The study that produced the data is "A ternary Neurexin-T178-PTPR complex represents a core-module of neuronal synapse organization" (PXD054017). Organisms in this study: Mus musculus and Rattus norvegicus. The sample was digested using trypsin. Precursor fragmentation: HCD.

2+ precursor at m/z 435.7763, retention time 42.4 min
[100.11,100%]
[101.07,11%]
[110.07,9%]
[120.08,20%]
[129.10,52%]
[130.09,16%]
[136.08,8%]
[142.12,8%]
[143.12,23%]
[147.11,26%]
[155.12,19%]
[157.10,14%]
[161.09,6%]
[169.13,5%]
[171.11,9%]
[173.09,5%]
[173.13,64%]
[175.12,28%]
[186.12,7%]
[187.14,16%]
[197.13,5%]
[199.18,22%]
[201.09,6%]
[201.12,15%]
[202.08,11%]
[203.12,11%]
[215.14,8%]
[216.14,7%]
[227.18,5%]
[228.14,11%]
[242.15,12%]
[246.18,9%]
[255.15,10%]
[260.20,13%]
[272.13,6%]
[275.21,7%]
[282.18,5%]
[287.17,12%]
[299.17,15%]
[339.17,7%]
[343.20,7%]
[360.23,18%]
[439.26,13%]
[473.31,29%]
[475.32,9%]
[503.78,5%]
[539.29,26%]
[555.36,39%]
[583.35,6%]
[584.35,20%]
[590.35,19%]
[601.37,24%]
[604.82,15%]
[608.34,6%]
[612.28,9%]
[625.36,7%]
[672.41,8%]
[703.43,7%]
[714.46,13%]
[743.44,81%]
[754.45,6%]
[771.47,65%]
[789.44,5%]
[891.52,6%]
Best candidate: VGLQLNVK
How sure: very high
Competing matches: none
Molecular formula: C39H71N11O11
Calculated mass: 869.5335 Da
Backbone bonds with an ion: 7 of 7
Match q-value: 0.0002
Stretches of unproven order: none
Labelled peaks: 147.11 -> y1, 246.18 -> y2, 360.23 -> y3, 473.31 -> y4, 601.37 -> y5, 714.46 -> y6, 771.47 -> y7, 157.10 -> b2, 130.09 -> y1-NH3, 343.20 -> y3-NH3, 584.35 -> y5-NH3, 754.45 -> y7-NH3, 608.34 -> b6-NH3, 129.10 -> a2, 299.17 -> int(GLQ), 101.07 -> Q immonium